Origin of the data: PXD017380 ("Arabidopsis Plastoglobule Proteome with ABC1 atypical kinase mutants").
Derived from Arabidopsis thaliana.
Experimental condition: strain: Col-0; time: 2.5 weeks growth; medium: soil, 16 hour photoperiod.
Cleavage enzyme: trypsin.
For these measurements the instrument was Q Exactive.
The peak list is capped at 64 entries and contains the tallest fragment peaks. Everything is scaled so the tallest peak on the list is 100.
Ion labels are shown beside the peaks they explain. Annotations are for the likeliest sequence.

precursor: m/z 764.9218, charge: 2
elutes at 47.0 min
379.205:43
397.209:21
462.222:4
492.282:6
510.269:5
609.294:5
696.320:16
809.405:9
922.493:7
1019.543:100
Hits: no reliable match